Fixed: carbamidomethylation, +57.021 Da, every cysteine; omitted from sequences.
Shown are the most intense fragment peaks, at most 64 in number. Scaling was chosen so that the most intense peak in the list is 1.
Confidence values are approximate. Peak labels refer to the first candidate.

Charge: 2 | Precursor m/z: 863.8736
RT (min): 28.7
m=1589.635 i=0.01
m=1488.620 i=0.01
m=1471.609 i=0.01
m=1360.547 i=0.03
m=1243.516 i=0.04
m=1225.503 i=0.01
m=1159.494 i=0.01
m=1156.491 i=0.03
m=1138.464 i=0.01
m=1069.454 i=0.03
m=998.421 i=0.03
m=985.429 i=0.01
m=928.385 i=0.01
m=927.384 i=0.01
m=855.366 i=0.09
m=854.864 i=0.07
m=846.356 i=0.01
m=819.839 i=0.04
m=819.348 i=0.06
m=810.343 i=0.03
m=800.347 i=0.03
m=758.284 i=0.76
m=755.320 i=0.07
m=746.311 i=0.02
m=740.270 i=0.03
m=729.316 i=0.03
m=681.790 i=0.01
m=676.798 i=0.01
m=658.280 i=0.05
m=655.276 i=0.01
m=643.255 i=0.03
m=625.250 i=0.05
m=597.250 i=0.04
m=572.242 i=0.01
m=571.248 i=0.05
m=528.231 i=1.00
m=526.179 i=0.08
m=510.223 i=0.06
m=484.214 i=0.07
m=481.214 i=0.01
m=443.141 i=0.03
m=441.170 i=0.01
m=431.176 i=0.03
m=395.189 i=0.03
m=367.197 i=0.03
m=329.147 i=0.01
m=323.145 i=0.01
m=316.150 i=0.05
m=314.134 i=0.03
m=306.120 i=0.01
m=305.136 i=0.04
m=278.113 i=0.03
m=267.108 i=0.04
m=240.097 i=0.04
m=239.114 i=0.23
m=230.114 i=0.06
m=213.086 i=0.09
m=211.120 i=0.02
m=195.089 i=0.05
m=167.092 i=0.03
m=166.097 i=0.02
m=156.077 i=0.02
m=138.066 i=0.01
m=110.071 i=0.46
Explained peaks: 484.214 [y(4)]; 571.248 [y(5)]; 658.280 [y(6)]; 729.316 [y(7)]; 800.347 [y(8)]; 985.429 [y(10)]; 1159.494 [y(12)]; 1360.547 [y(14)]; 1488.620 [y(15)]; 239.114 [b(2)]; 481.214 [b(4)]; 655.276 [b(6)]; 927.384 [b(9)]; 998.421 [b(10)]; 1069.454 [b(11)]; 1156.491 [b(12)]; 1243.516 [b(13)]; 755.320 [b(15)^2]; 819.348 [b(16)^2]; 329.147 [y(3)-H2O]; 528.231 [y(11)-NH3^2]; 1471.609 [y(15)-NH3]; 1225.503 [b(13)-H2O]; 681.790 [b(14)-H2O^2]; 746.311 [b(15)-H2O^2]; 810.343 [b(16)-H2O^2]; 211.120 [a(2)]; 854.864 [prec-H2O^2]; 855.366 [prec-NH3^2]; 230.114 [TQ internal]; 267.108 [HE internal]; 441.170 [SSHE internal]; 110.071 [immonium H]; 928.385 [b(9)+i]
Peptide: HTQNSSSGQAASSHEQA - very high
Elemental formula: C66H103N25O30
Calculated mass: 1725.7303 Da
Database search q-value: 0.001
Protein: Filaggrin (FLG, P20930)
Location: 684-700
Taxon: Homo sapiens
Cleavage: one end was not made by the enzyme
Stretches of unproven order: H1-T2, G8-Q9, H14-E15

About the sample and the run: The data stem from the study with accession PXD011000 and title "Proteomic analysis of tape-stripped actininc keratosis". The specimen is from Homo sapiens. Recorded for this sample: material: skin stratum corneum (tape strip); clinical group: actinic keratosis lesion. The digesting enzyme was trypsin. Instrument and fragmentation method: Q Exactive, HCD.